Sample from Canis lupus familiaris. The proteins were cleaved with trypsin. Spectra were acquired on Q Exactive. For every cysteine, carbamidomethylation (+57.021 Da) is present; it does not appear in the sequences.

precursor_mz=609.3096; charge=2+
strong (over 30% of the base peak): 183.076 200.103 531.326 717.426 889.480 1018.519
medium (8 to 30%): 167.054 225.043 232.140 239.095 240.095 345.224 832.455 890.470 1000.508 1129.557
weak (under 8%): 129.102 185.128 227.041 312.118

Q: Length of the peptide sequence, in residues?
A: A total of 12 residues.

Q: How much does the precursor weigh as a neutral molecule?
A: First m/z − 1.00728, then × 2: 1216.605 Da.

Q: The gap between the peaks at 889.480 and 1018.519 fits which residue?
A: A residue mass of 129.043, that of glutamate (E), matches the observed gap of 129.039.

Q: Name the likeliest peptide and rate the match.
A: AQEGDSVSVIGR [0.99]

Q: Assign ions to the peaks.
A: 232.140 y2, 345.224 y3, 531.326 y5, 717.426 y7, 832.455 y8, 889.480 y9, 1018.519 y10, 200.103 b2, 1000.508 y10-H2O, 1129.557 y11-NH3, 183.076 b2-NH3, 312.118 b3-NH3

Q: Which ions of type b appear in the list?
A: b2.